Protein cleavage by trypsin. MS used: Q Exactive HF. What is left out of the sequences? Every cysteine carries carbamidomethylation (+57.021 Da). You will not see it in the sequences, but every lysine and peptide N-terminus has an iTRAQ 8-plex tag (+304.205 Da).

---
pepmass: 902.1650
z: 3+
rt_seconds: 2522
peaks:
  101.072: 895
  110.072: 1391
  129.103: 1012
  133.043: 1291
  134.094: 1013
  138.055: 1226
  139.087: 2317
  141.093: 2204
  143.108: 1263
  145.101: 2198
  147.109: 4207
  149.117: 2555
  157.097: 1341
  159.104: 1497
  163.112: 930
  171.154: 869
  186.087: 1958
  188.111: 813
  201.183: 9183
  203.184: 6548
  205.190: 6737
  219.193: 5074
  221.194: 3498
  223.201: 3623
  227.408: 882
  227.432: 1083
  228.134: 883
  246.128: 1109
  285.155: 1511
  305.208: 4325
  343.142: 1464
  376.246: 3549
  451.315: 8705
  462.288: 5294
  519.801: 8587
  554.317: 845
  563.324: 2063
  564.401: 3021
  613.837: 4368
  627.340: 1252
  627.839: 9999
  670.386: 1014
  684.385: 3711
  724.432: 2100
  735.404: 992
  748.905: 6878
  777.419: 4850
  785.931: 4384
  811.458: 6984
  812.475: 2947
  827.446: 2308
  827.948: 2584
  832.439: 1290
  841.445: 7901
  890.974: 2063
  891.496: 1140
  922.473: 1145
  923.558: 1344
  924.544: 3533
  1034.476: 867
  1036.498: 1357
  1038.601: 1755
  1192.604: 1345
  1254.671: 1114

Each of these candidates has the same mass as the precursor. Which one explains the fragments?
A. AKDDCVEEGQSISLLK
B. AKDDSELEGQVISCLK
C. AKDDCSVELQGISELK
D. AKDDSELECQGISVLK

Best fit: B

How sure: very high, 99%
Peaks accounted for: 101.072 [immonium Q] | 133.043 [immonium C(cam)] | 186.087 [internal GQ] | 228.134 [internal QV] | 285.155 [internal GQV] | 376.246 [b1] | 451.315 [y1] | 462.288 [b3++] | 519.801 [b4++] | 554.317 [b5-H2O++] | 563.324 [b5++] | 564.401 [y2] | 627.839 [b6++] | 684.385 [b7++] | 724.432 [y3] | 748.905 [b8++] | 777.419 [b9++] | 811.458 [y4] | 832.439 [b10-H2O++] | 841.445 [b10++] | 890.974 [b11++] | 923.558 [b3] | 924.544 [y5] | 1038.601 [b4] | 1254.671 [b6]